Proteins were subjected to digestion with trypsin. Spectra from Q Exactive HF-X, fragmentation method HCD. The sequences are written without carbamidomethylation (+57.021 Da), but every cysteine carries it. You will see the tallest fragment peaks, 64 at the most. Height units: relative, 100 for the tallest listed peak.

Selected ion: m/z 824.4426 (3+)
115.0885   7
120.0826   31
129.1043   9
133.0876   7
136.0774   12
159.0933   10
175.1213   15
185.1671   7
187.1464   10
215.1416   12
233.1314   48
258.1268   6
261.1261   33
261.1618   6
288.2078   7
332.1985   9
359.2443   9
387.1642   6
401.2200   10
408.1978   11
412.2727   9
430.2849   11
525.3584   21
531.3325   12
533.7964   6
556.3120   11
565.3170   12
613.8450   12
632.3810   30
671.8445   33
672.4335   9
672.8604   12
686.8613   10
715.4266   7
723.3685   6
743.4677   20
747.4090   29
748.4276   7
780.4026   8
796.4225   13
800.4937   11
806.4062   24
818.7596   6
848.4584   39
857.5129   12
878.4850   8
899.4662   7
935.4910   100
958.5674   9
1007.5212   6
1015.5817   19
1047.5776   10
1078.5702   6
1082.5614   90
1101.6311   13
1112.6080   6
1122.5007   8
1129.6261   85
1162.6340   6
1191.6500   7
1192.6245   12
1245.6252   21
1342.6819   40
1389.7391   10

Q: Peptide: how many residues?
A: Residues: 24.

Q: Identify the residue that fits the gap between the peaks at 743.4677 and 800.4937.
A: Peak-to-peak difference 57.0260; matches glycine (G), residue mass 57.0215.

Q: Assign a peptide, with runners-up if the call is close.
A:
- GRVVIFAGGTGNPYFSTDTTAALR (0.99)

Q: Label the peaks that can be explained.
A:
- 120.08: Imm-F
- 136.08: Imm-Y
- 175.12: y1
- 233.13: internal PY-28
- 261.13: internal PY
- 261.16: internal IF
- 288.21: y2
- 332.20: internal IFA
- 359.24: y3
- 408.20: internal PYF
- 412.27: b4
- 430.28: y4
- 525.36: b5
- 531.33: y5
- 556.31: b12-18^2
- 565.32: b12^2
- 613.85: b13^2
- 632.38: y6
- 671.84: y12^2
- 672.43: b6
- 686.86: b14-17^2
- 743.47: b7
- 747.41: y7
- 800.49: b8
- 818.76: precursor-17^3
- 848.46: y8
- 857.51: b9
- 935.49: y9
- 958.57: b10
- 1015.58: b11
- 1082.56: y10
- 1101.63: a12
- 1112.61: b12-17
- 1129.63: b12
- 1245.63: y11
- 1342.68: y12
- 1389.74: b14

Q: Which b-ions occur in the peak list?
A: b4, b5, b6, b7, b8, b9, b10, b11, b12, b13 and b14.